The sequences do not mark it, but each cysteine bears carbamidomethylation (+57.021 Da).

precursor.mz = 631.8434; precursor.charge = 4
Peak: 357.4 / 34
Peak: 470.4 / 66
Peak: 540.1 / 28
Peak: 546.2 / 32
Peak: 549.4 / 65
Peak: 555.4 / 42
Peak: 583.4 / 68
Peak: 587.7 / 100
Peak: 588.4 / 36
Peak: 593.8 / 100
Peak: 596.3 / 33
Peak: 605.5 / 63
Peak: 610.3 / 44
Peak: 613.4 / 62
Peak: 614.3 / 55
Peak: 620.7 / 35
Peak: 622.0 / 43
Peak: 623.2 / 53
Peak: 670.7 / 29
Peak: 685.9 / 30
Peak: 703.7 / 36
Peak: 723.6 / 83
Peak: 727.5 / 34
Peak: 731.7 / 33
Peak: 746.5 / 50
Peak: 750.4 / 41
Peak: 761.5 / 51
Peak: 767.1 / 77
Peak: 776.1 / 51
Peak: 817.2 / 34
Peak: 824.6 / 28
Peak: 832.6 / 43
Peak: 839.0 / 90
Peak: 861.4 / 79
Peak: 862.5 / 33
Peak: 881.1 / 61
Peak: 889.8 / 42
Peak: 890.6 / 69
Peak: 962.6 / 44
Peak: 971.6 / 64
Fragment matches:
357.4	y3+ +LPK
470.4	y4+ +L
583.4	y5+ +I
746.5	y6+ +Y
861.4	y7+ +D
610.3	y10++ +DEL
776.1	b13++
832.6	b14++ +L
971.6	b16++ +DY
685.9	b17+++ +I
862.5	y7+ iso1
Likeliest peptide: EGKEELKEHLIDELDYILLPK
Conf.: 90%
Alternative assignments: none
PTMs: none
Molecular formula: C115H186N26O37
Theoretical neutral mass: 2523.3472 Da
Precursor error: -1.1 ppm
Bonds covered: 7 of 20
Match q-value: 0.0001

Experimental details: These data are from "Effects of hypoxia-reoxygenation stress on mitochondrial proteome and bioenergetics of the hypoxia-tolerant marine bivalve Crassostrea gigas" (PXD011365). The sample originates from Magallana gigas. Proteolytic enzyme: trypsin. Expect fragment mass errors of up to 0.5 m/z.